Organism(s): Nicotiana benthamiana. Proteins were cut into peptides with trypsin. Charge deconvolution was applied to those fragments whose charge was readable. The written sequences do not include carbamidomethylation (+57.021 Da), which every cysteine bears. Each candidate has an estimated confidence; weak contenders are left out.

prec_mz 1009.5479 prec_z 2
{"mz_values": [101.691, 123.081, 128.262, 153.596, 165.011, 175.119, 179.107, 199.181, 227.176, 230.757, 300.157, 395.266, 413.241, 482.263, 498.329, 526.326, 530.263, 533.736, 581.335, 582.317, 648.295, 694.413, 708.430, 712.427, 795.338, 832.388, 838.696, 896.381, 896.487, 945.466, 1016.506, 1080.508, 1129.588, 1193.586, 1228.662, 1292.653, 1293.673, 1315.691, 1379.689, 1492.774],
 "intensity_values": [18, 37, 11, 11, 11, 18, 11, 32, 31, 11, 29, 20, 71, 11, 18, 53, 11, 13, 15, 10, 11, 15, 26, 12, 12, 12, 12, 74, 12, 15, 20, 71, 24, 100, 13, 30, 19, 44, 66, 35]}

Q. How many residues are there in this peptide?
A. Its length is 19 residues.

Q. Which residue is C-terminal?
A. It is arginine (R).

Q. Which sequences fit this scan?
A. LLADILSVLALTM(+15.99)SAEGER
Estimated confidence: very high

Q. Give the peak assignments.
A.
y1+: 175.119
a2+: 199.181
b2+: 227.176
int(LAD): 300.157
b4+: 413.241
a5+: 498.329
b5+: 526.326
y6+: 648.295
b7-H2O+: 708.430
y7+: 795.338
y8-CH4SO+: 832.388
y8+: 896.381
y9-CH4SO+: 945.466
y10-CH4SO+: 1016.506
y10+: 1080.508
y11-CH4SO+: 1129.588
y11+: 1193.586
y12-CH4SO+: 1228.662
y12+: 1292.653
y13-CH4SO+: 1315.691
y13+: 1379.689
y14+: 1492.774

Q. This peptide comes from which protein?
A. 26S proteasome non-ATPase regulatory subunit 2 homolog (LOC104242380, A0A1U7Y8Z4, Nicotiana sylvestris), residues 122 to 140 (not unique: other genes encoding it, 5).

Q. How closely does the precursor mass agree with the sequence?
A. From the calculated m/z, 1009.5455, an error of +2.3 ppm follows.